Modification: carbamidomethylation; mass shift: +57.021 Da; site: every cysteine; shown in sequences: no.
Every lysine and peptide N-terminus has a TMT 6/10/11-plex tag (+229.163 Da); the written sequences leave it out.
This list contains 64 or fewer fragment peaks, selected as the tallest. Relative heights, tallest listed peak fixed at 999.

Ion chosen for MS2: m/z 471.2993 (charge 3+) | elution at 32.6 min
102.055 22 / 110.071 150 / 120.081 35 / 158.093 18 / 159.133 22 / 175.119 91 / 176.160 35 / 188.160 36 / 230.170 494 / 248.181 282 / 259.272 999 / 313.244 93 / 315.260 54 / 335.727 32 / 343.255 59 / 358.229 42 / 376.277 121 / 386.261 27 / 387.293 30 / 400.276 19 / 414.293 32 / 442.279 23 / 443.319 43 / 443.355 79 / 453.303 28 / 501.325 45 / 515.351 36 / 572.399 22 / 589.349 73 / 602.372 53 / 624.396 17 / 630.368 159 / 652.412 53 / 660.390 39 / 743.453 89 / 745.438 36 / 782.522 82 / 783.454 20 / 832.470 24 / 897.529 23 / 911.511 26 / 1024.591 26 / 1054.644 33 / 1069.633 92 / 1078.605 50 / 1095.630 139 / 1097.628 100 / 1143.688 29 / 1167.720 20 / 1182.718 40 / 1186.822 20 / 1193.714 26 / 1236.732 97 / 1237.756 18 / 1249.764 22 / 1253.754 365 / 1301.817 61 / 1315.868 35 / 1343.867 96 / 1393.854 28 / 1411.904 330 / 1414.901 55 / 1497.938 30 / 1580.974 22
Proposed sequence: LASELHKR
Assignment confidence: 0.99
Elemental formula: C57[13C]8H112N16[15N]2O16 | Theoretical neutral mass: 1410.8713 Da | Cleavages seen: 6 of 7 | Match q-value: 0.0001 | Source protein: UvrABC system protein A (uvrA, O34863)
Matched peaks: 175.119: y1, 782.522: y4, 1069.633: y7, 343.255: b1, 414.293: b2, 501.325: b3, 630.368: b4, 743.453: b5, 158.093: y1-NH3, 515.351: y2-NH3, 652.412: y3-NH3, 315.260: a1, 602.372: a4, 102.055: Imm-E, 110.071: Imm-H, 230.170: cleaved tag

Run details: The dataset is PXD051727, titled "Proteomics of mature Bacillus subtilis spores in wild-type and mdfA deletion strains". The sample was taken from Bacillus subtilis PY79. Recorded for this sample: strain: PY79; material: mature spores; extract: high pH reversed-phase peptide fraction; fraction: 6. The protease used was trypsin. Measured on Orbitrap Fusion.